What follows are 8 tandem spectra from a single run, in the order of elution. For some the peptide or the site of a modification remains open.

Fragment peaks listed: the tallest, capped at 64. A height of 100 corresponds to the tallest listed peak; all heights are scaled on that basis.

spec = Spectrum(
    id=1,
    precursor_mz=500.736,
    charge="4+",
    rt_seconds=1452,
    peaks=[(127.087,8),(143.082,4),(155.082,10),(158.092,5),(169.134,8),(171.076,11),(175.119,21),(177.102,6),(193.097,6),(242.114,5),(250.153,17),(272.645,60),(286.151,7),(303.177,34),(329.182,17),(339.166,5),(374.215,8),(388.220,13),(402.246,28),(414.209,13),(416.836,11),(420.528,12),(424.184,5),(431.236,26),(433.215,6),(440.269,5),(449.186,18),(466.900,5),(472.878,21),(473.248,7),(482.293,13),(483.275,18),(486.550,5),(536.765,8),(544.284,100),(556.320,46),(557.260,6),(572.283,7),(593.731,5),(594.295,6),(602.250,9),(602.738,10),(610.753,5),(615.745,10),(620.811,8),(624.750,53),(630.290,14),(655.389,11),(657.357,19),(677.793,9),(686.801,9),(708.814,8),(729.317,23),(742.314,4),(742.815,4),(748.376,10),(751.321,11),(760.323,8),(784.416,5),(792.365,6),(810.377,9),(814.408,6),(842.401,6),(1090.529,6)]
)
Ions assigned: no ion series assigned
Proposed peptide: unidentified

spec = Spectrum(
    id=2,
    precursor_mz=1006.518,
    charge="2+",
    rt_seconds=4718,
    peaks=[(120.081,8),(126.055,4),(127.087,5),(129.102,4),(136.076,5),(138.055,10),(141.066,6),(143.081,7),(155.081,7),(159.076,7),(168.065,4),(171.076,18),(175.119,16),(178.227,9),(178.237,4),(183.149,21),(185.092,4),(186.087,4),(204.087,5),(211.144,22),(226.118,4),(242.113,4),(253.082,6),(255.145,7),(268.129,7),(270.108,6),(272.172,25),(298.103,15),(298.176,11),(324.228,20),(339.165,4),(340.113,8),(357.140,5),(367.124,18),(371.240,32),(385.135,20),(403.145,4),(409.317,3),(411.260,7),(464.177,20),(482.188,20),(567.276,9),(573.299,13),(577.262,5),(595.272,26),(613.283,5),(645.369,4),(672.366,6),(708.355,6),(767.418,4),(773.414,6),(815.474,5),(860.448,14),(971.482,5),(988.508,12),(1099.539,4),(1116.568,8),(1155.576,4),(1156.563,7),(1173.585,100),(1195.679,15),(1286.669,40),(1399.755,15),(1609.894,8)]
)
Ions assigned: 1173.585 = y11+, 1286.669 = y12+, 371.240 = y3+, 595.272 = b5-H2O+, 272.172 = y2+, 211.144 = internal PL, 183.149 = internal PL-CO, 385.135 = b3-H2O+, 482.188 = b4-H2O+, 324.228 = internal PLL, 175.119 = y1+, 298.103 = b2-H2O+, 1399.755 = y13+, 860.448 = y8+, 573.299 = y5+, 988.508 = y9+, 298.176 = internal SPL, 1609.894 = y15+, 1116.568 = y10+, 159.076 = a1+, 411.260 = internal SPLL, 255.145 = y2-NH3+, 1156.563 = y11-NH3+, 708.355 = b6-H2O+, 773.414 = y7+, 672.366 = y6+, 971.482 = y9-NH3+, 613.283 = b5+, 1099.539 = y10-NH3+, 1155.576 = y11-H2O+, 403.145 = b3+, 186.087 = internal GQ, 185.092 = internal SP
Proposed peptide: (cam)-EESPLLIGQQSTVSDVPR
How sure: 40%
Also possible: EE(cam)SPLLIGQQSTVSDVPR [20%]; E(cam)ESPLLIGQQSTVSDVPR [15%]; another sequence or form [25%]
The site of the modification is ambiguous.

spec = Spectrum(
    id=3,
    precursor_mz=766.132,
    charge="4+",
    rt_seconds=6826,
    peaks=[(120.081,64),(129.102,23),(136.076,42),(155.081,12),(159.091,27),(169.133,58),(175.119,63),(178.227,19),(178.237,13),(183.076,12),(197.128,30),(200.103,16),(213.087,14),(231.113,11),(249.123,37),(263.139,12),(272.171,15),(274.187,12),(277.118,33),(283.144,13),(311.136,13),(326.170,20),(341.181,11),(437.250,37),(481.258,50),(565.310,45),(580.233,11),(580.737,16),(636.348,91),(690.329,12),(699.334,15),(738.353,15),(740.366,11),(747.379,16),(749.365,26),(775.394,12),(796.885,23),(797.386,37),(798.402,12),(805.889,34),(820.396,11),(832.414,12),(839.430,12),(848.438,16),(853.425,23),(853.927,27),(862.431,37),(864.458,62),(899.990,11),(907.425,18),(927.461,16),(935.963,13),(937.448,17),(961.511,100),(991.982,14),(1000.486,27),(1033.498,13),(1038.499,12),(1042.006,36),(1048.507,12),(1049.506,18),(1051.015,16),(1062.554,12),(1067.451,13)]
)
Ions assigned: 961.511 = y8+, 636.348 = y5+, 120.081 = F immonium, 175.119 = y1+, 864.458 = y7+, 169.133 = internal PV-CO, 481.258 = y8++, 565.310 = y4+, 136.076 = Y immonium, 437.250 = y3+, 249.123 = a2+, 797.386 = b14-H2O++ M+1, 862.431 = b15++, 1042.006 = b18-H2O++, 805.889 = b14++, 277.118 = b2+, 197.128 = internal PV, 1000.486 = b17++, 853.927 = b15-H2O++ M+1, 159.091 = W immonium, 853.425 = b15-H2O++, 796.885 = b14-H2O++, 326.170 = internal PVE, 747.379 = y6-H2O+, 1051.015 = b18++, 200.103 = internal AQ, 699.334 = b12++, 991.982 = b17-NH3++, 935.963 = b16++, 274.187 = y2+, 1062.554 = y9+, 263.139 = internal YV, 690.329 = b12-H2O++
Proposed peptide: EFVGNWN(deam)KNAVHVNLFETPVEAQYVR
How sure: 30%
Also possible: EFVGNWNKN(deam)AVHVNLFETPVEAQYVR [30%]; EFVGN(deam)WNKNAVHVNLFETPVEAQYVR [30%]
The site of the modification is ambiguous.

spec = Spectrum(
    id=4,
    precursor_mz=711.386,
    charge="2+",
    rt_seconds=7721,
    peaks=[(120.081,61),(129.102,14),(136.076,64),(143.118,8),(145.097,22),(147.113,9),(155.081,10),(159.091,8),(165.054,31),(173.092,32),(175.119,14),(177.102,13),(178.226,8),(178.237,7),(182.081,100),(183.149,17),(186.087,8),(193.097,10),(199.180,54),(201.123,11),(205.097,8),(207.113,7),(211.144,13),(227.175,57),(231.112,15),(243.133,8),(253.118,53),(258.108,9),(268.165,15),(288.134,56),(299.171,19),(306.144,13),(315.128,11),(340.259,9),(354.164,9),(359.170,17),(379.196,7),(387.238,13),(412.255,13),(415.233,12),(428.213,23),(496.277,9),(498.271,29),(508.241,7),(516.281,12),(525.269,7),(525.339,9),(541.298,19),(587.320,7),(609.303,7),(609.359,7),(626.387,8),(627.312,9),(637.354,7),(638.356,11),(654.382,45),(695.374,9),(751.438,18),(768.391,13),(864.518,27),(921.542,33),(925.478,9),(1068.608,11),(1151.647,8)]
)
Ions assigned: 182.081 = y1+, 136.076 = Y immonium, 120.081 = F immonium, 227.175 = b2+, 288.134 = internal GFT-H2O, 199.180 = a2+, 253.118 = y2+, 654.382 = b6+, 921.542 = b9+, 173.092 = internal TA, 864.518 = b8+, 428.213 = internal LGQE, 145.097 = internal TA-CO, 299.171 = internal LGQ, 751.438 = b7+, 183.149 = internal PI-CO, 268.165 = internal PIG, 768.391 = y7+, 412.255 = internal LLGQ, 177.102 = internal GF-CO, 211.144 = internal PI, 306.144 = internal GFT, 415.233 = internal PIGF, 516.281 = internal PIGFT, 1068.608 = b10+, 315.128 = internal GQE, 155.081 = internal TA-H2O, 354.164 = y3+, 525.339 = b5+, 258.108 = internal QE, 340.259 = b3+, 186.087 = internal GQ, 626.387 = a6+, 205.097 = internal GF, 1151.647 = b11-H2O+, 637.354 = b6-NH3+, 587.320 = internal PIGFTA
Proposed peptide: ILLGQEPIGFTAY
How sure: 99%

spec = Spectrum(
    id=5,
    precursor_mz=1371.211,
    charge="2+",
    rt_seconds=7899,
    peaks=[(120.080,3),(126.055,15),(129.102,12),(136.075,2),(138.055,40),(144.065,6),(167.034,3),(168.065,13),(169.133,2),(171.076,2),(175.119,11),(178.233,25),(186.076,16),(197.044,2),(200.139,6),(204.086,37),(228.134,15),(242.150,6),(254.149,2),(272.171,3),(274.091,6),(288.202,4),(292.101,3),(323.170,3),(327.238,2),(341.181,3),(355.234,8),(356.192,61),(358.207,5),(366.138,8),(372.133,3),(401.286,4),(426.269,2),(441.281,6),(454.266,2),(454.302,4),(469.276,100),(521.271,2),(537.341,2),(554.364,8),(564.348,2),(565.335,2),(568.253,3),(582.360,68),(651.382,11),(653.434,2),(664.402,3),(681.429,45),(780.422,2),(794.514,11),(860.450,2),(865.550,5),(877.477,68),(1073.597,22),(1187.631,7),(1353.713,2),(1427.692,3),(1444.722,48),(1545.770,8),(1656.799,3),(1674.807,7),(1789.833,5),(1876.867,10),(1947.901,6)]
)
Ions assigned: 469.276 = b4+, 582.360 = b5+, 877.477 = y7+, 356.192 = b3+, 1444.722 = y12+, 681.429 = b6+, 1073.597 = y9+, 228.134 = b2+, 129.102 = a1+, 794.514 = b7+, 175.119 = y1+, 651.382 = y5+, 1876.867 = y16+, 355.234 = internal QLI, 1545.770 = y13+, 554.364 = a5+, 1187.631 = y10+, 1674.807 = y14+, 200.139 = a2+, 242.150 = internal QL, 1947.901 = y17+, 441.281 = a4+, 865.550 = b8+, 1789.833 = y15+, 401.286 = y3+, 454.302 = internal QLIV, 288.202 = y2+, 372.133 = internal PC(cam)N, 1656.799 = y14-H2O+, 664.402 = b6-NH3+, 1427.692 = y12-NH3+, 568.253 = internal PC(cam)NPV, 780.422 = y6+, 136.075 = Y immonium, 426.269 = internal AQLI, 564.348 = y4+, 860.450 = y7-NH3+, 653.434 = a6+, 565.335 = b5-NH3+
Proposed peptide: (cam)-VAQLIVIASDETPC(cam)NPVPESYLIR
How sure: 75%
Also possible: another sequence or form [25%]

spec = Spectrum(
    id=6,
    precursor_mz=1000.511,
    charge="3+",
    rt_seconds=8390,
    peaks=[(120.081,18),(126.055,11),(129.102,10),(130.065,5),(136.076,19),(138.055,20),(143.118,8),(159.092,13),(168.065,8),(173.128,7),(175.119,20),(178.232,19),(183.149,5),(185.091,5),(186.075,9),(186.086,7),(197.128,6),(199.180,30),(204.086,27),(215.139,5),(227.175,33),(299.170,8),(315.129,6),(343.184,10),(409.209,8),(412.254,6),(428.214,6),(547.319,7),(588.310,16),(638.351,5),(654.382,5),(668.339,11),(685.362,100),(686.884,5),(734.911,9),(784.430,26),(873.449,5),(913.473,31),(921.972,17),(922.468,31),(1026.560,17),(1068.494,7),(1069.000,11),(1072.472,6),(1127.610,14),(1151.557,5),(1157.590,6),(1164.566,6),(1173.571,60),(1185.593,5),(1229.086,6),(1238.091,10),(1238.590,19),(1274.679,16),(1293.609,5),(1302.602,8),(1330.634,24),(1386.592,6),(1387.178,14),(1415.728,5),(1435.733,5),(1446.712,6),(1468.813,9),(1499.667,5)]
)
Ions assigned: 685.362 = y6+, 1173.571 = y21++, 227.175 = b2+, 913.473 = y8+, 199.180 = a2+, 784.430 = y7+, 1330.634 = y24++, 175.119 = y1+, 1238.590 = y22++ M+1, 136.076 = Y immonium, 120.081 = F immonium, 1026.560 = y9+, 1274.679 = y11+, 588.310 = y5+, 1127.610 = y10+, 1387.178 = y25++, 668.339 = y6-NH3+, 1069.000 = y19++ M+1, 343.184 = y6++, 1238.091 = y22++, 299.170 = internal LGQ, 1068.494 = y19++, 186.086 = internal GQ, 428.214 = internal LGQE, 315.129 = internal GQE, 1229.086 = y22-H2O++, 197.128 = internal VP, 412.254 = internal LLGQ, 1164.566 = y21-H2O++, 215.139 = internal TI, 654.382 = b6+, 185.091 = internal PS, 1293.609 = y23-NH3++
Proposed peptide: ILLGQEPIGFTAYQGDFTIEVPPSTQR plus a sodium ion in place of a proton (+21.982 Da), site not determined
How sure: 90%

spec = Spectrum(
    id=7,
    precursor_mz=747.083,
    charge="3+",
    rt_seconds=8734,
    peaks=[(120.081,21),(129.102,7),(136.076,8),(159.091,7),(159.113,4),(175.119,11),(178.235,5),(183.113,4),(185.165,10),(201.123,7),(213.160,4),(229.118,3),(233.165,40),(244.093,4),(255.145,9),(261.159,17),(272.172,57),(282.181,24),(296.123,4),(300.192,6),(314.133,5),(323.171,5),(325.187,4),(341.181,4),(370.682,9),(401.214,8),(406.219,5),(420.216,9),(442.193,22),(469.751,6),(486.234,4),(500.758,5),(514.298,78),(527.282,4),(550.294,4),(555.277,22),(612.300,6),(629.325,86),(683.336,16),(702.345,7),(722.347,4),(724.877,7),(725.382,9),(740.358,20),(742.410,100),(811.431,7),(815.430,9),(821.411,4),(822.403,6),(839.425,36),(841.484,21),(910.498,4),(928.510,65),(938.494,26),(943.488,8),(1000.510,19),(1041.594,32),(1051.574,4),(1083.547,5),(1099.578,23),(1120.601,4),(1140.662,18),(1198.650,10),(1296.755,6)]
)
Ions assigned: 742.410 = y6+, 629.325 = y5+, 514.298 = y4+, 928.510 = y8+, 272.172 = y2+, 233.165 = a2+, 1041.594 = y9+, 282.181 = internal VIS-H2O, 1099.578 = b10+, 442.193 = internal PSEQ, 555.277 = internal PSEQI, 841.484 = y7+, 120.081 = F immonium, 1000.510 = b9+, 1140.662 = y10+, 261.159 = b2+, 683.336 = internal PSEQIQ, 175.119 = y1+, 185.165 = internal VI-CO, 1198.650 = b11+, 815.430 = b7+, 255.145 = y2-NH3+, 725.382 = y6-NH3+, 401.214 = y3+, 943.488 = b8+, 201.123 = internal IS, 702.345 = b6+, 612.300 = y5-NH3+, 1296.755 = y12+, 300.192 = internal VIS, 314.133 = internal PSE, 910.498 = y8-H2O+, 296.123 = internal PSE-H2O, 183.113 = internal IS-H2O, 213.160 = internal VI, 229.118 = internal IN(deam)
Proposed peptide: FLPSEQIQGVVISVIN(deam)LEPR
How sure: 99%

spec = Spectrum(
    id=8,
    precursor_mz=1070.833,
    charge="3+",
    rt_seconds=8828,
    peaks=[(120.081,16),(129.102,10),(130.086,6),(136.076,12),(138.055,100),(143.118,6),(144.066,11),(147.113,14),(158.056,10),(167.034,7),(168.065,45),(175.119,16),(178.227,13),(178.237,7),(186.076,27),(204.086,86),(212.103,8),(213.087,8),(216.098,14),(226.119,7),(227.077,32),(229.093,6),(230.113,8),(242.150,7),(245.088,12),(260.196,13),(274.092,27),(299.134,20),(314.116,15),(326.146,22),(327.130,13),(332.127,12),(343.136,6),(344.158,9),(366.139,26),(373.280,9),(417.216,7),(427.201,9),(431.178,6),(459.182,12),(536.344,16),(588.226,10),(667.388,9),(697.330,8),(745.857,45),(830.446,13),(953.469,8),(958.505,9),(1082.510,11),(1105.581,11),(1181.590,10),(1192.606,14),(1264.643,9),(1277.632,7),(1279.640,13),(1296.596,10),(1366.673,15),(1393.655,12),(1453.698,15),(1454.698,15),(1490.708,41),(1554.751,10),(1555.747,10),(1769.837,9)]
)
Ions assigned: 227.077 = b2-H2O+, 326.146 = b3-H2O+, 120.081 = F immonium, 536.344 = y4+, 1366.673 = y11+, 1454.698 = y12+ M+1, 1453.698 = y12+, 1192.606 = y9+, 147.113 = y1+, 830.446 = y6+, 327.130 = b3-NH3+, 260.196 = y2+, 1279.640 = y10+, 245.088 = b2+, 136.076 = Y immonium, 459.182 = b4+, 1105.581 = y8+, 129.102 = y1-H2O+, 1555.747 = y13+ M+1, 588.226 = b5+, 158.056 = b1+, 1554.751 = y13+, 1769.837 = y15+, 344.158 = b3+, 667.388 = y5+, 373.280 = y3+, 958.505 = y7+, 343.136 = internal NNN, 431.178 = internal SVDE, 130.086 = y1-NH3+
Proposed peptide: (carb)-NSVDELNNNVEAVSQTSSSSFQYMYLLK
How sure: 90%

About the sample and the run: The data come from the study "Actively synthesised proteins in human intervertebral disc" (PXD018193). The sample was prepared from Homo sapiens. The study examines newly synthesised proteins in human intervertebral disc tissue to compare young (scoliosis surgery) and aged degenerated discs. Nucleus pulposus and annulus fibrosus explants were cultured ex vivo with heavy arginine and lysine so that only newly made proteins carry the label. Recorded for this sample: material: annulus fibrosus; treatment: ex vivo explant culture with heavy arginine and lysine in hypoxia (1% oxygen); time: 7 days; medium: arginine- and lysine-free alpha-MEM with 10% dialysed FBS, Arg6 and Lys4. Cleavage enzyme: trypsin. The peptide ions were fragmented by HCD; the mass spectrometer was Orbitrap Fusion Lumos.